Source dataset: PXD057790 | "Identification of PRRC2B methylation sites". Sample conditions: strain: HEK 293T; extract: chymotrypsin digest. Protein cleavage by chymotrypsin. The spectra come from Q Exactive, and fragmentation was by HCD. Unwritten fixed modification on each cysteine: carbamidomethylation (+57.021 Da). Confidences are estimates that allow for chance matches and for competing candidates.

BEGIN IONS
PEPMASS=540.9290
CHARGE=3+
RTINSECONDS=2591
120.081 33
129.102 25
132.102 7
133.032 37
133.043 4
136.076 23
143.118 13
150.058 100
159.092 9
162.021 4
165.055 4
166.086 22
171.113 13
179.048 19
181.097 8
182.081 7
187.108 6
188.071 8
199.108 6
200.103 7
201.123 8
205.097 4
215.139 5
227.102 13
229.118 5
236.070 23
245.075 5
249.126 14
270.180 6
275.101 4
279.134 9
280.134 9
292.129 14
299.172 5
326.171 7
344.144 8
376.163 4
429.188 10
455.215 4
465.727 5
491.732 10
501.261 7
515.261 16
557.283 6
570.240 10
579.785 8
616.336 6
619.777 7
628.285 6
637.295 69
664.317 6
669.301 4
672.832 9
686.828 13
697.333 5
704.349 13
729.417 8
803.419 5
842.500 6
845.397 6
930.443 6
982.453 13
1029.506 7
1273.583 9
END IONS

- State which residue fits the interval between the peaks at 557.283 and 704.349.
  Taking the difference yields 147.066, in agreement with phenylalanine (F), residue mass 147.068.

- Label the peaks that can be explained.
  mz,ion
150.058,y1
249.126,y2
292.129,b2
429.188,b3
557.283,b4
704.349,b5
930.443,b7
465.727,b7++
1029.506,b8
515.261,b8++
579.785,b9++
1273.583,b10
637.295,b10++
686.828,b11++
275.101,b2-NH3
628.285,b10-H2O++
199.108,internal-PE-CO
201.123,internal-EV-CO
227.102,internal-PE
229.118,internal-EV
245.075,internal-ED
326.171,internal-PEV
344.144,internal-VED
455.215,internal-PEVE
570.240,internal-PEVED
120.081,F immonium
136.076,Y immonium

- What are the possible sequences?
  1) YQHKFPEVEDVVM | confident, 99%

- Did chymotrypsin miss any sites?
  Uncut after Y1; total 1.

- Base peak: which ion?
  The peak at m/z 150.058 belongs to y1, i.e. the last residue (M), charge 1+.

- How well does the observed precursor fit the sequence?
  Calculation gives m/z 540.9291, hence an error of -0.1 ppm.

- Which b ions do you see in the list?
  b2, b3, b4, b5, b7, b8, b9, b10 and b11.